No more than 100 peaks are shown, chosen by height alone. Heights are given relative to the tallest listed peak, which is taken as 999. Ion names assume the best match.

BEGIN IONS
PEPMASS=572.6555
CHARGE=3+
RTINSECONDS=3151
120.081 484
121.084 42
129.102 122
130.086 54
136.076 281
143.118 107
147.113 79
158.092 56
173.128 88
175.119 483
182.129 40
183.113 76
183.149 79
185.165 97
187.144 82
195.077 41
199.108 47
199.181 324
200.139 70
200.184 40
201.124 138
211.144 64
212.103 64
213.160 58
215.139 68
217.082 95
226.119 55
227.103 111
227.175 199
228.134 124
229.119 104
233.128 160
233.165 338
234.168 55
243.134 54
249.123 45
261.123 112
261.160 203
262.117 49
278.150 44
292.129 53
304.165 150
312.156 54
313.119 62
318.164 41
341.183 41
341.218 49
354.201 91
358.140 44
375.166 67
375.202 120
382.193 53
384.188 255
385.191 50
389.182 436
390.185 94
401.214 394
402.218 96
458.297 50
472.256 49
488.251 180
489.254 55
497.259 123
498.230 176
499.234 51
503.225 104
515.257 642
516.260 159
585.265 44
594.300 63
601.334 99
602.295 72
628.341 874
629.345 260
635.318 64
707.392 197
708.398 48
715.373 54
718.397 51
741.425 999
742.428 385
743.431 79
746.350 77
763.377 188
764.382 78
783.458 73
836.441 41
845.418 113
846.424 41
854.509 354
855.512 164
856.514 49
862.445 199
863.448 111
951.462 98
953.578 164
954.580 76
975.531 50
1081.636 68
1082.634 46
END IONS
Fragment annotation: 120.081 imm. F, 121.084 imm. F isotope, 136.076 imm. Y, 158.092 y1-NH3, 175.119 y1, 185.165 int VI-CO, 199.108 int PE-CO, 199.181 int IL-CO, 200.139 int QV-CO, 200.184 int IL-CO isotope, 212.103 int NP, 213.160 int VI, 227.103 int PE, 227.175 int IL, 228.134 int QV, 233.128 int PY-CO, 233.165 a2, 234.168 a2 isotope, 261.123 int PY, 261.160 b2, 262.117 int FN, 292.129 int YQ, 304.165 y2, 341.218 int QVI, 375.166 int NPY, 375.202 b3, 384.188 y3-NH3, 385.191 y3-NH3 isotope, 389.182 int PYQ, 390.185 int PYQ isotope, 401.214 y3, 402.218 y3 isotope, 472.256 b4, 488.251 int PYQV, 489.254 int PYQV isotope, 498.230 y4-NH3, 499.234 y4-NH3 isotope, 503.225 int NPYQ, 515.257 y4, 516.260 y4 isotope, 601.334 int PYQVI, 628.341 y5, 629.345 y5 isotope, 635.318 b5, 741.425 y6, 742.428 y6 isotope, 743.431 y6 2nd isotope, 746.350 b6-NH3, 763.377 b6, 764.382 b6 isotope, 845.418 b7-NH3, 846.424 b7-NH3 isotope, 854.509 y7, 855.512 y7 isotope, 856.514 y7 2nd isotope, 862.445 b7, 863.448 b7 isotope, 953.578 y8, 954.580 y8 isotope, 975.531 b8, 1081.636 y9, 1082.634 y9 isotope
Proposed sequence: LFNPYQVILINPER (prob. 99%)
PTMs: none
Explained intensity: 80%
From protein: Extracellular tungstate binding protein (tupA, B6EKR3)
Position in protein: 219-232
Taxon: Aliivibrio salmonicida
Precursor neutral mass: 1714.945 Da
Residues whose order the peaks leave open: L1-F2

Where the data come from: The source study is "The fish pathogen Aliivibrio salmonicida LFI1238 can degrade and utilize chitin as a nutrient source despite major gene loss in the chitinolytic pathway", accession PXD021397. This one is from Aliivibrio salmonicida LFI1238. Sample details: strain: LFI1238; medium: minimal medium with 1% beta-chitin as sole carbon source; time: mid-exponential phase. The protein sample was treated with trypsin for digestion. The spectra come from Q Exactive, and fragmentation was by HCD.